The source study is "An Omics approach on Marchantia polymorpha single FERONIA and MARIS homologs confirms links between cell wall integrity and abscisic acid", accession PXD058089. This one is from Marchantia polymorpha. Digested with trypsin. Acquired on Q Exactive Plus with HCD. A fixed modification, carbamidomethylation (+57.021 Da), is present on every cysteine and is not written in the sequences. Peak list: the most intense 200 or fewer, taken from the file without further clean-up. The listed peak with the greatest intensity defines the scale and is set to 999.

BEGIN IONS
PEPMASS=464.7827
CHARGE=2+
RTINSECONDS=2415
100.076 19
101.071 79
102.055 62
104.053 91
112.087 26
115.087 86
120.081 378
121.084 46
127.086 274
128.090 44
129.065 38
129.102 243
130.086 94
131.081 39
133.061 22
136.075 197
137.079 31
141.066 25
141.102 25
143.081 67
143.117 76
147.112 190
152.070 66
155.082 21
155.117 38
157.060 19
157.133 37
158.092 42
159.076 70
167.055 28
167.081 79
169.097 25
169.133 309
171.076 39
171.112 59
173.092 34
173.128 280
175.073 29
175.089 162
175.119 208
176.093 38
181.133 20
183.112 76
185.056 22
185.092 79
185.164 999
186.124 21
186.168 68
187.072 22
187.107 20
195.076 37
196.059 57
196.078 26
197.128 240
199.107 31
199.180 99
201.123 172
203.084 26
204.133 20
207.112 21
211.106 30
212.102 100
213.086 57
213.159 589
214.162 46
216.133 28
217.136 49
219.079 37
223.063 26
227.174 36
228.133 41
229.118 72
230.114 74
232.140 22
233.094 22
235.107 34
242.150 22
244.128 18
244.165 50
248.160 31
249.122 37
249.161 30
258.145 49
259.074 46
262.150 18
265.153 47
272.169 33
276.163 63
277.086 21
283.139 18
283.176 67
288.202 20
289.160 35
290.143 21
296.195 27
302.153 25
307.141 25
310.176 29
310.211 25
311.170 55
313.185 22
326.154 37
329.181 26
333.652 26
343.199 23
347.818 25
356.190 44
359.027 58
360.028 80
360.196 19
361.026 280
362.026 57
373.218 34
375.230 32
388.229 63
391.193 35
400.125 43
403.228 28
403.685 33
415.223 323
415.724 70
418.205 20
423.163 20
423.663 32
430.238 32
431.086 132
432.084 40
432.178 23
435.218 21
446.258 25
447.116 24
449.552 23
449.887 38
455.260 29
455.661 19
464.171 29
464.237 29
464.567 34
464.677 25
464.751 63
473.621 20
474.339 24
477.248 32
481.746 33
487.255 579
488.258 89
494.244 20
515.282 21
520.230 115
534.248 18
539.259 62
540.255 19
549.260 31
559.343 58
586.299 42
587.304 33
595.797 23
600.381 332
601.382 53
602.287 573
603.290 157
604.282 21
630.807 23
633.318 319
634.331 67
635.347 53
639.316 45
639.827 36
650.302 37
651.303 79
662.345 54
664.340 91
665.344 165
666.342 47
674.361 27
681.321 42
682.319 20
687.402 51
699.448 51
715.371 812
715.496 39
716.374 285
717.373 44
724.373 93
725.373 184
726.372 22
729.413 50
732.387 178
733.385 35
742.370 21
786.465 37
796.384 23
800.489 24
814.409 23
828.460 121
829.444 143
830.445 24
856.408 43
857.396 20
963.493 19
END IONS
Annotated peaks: y1 at 175.119, y2 at 289.160, y3 at 388.229, y5 at 600.381, y6 at 699.448, y7 at 800.489, b2 at 129.065, b3 at 230.114, b4 at 329.181, y1-NH3 at 158.092, b3-H2O at 212.102, b4-H2O at 311.170, a2 at 101.071, immonium R-NH3 at 112.087, y5 isotope at 601.382
Sequence: GATVIVVNR
Match confidence: 90%
Modified residues: none | Elemental formula: C40H73N13O12 | Bond coverage: 6 of 8 | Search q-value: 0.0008 | Measured neutral mass: 927.551 Da | Order not fixed by the main ion series: G1-A2, I5-V6